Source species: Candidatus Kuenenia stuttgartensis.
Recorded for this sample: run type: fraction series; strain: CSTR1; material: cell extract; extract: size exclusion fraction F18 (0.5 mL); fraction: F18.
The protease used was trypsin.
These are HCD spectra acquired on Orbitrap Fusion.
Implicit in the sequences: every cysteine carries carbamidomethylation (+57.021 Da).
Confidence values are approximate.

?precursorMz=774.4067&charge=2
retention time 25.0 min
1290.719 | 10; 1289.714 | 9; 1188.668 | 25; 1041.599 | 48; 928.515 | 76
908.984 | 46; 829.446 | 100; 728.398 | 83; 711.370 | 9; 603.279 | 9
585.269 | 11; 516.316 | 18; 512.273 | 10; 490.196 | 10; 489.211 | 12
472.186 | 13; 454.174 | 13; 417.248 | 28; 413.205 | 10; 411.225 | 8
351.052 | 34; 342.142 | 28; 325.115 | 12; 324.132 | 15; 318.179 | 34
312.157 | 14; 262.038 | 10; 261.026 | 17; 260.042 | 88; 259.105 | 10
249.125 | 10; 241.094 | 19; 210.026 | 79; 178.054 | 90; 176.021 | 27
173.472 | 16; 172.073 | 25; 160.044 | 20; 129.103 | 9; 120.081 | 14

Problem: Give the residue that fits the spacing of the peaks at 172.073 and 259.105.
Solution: gap=87.032; residue=serine (S); residue mass=87.032

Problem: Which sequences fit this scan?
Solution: NGSTFLVTPDVVNGK
ID confidence: very high, 99%

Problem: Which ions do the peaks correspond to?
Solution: F immonium = 120.081, y1-H2O = 129.103, b2 = 172.073, b3-H2O = 241.094, int. TF = 249.125, b3 = 259.105, int. PDV = 312.157, y3 = 318.179, b4-H2O = 342.142, int. PDVV = 411.225, int. VTPD = 413.205, y4 = 417.248, b5-H2O = 489.211, b5-NH3 = 490.196, y5 = 516.316, b6-NH3 = 603.279, y7-NH3 = 711.370, y7 = 728.398, y8 = 829.446, y9 = 928.515, y10 = 1041.599, y11 = 1188.668, y12 = 1289.714, y12 13C = 1290.719

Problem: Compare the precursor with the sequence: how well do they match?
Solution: Theory gives m/z 774.4068; the error is then -0.2 ppm.

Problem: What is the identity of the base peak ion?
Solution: m/z 829.446 is due to y8, that is, the last 8 residues (TPDVVNGK), charge 1+.

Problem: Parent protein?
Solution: ATP-dependent Clp protease ATP-binding subunit ClpX (ClpX, Q1PWN7, Kuenenia stuttgartiensis), residues 394 to 408.